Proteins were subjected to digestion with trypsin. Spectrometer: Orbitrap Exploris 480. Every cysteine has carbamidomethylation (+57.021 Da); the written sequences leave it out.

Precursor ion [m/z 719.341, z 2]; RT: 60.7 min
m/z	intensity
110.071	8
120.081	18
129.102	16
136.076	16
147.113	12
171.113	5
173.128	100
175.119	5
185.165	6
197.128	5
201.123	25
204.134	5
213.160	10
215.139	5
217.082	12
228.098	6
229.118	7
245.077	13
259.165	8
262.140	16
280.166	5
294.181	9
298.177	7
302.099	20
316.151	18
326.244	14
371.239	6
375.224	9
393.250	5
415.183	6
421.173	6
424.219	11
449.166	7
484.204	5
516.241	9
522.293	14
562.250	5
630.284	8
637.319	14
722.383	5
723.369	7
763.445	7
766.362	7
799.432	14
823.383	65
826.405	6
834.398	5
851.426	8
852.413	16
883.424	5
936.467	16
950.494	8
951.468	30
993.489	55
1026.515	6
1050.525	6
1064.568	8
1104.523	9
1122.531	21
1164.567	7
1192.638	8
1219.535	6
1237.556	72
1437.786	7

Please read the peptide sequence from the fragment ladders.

The neutral mass of the precursor (m/z 719.341, 2+) is 1436.667 Da.

We read the y series from the C-terminus, starting from water plus a proton (19.018):
y1 147.113: +128.095 = K
y2 262.140: +115.027 = D
y3 375.224: +113.084 = L/I
y4 522.293: +147.069 = F
y5 637.319: +115.026 = D
y6 766.362: +129.043 = E
y7 823.383: +57.021 = G
y8 936.467: +113.084 = L/I
y9 993.489: +57.022 = G
y10 1122.531: +129.042 = E
y11 1237.556: +115.025 = D
Last y -> MH+ (whole peptide): 200.12 = a gap that could be L/I + S, or T + V

Here is the b series, read from the N-terminus and starting from a proton (1.007):
b2 201.123: +200.116 = a gap that could be L/I + S, or T + V
b3 316.151: +115.028 = D

Putting the steps together: [200.116 Da]DEGLGEDFLDK. This is not a full sequence. Mass does not tell L from I, so L stands for either.

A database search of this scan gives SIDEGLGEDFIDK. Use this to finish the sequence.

200.116 Da is SI, whose residues add up to 200.116.
Calculated mass 1436.667 Da; observed 1436.667 Da.

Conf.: 0.99
Peak assignments: 120.08 = imm F, 129.10 = y(1)-H2O, 147.11 = y(1), 171.11 = int GL, 173.13 = a(2), 201.12 = b(2), 217.08 = int DE-CO, 229.12 = int ID, 245.08 = int DE, 262.14 = y(2), 302.10 = int DEG, 316.15 = b(3), 375.22 = y(3), 415.18 = int IDEG, 449.17 = int GEDF, 484.20 = b(5)-H2O, 522.29 = y(4), 637.32 = y(5), 766.36 = y(6), 823.38 = y(7), 936.47 = y(8), 993.49 = y(9), 1104.52 = y(10)-H2O, 1122.53 = y(10), 1237.56 = y(11)
Probably co-isolated: GTSELVEALNGYGK, charge 2, m/z 719.36; its peaks: 204.13 = y(2), 424.22 = y(4), 722.38 = y(7), 851.43 = y(8), 950.49 = y(9)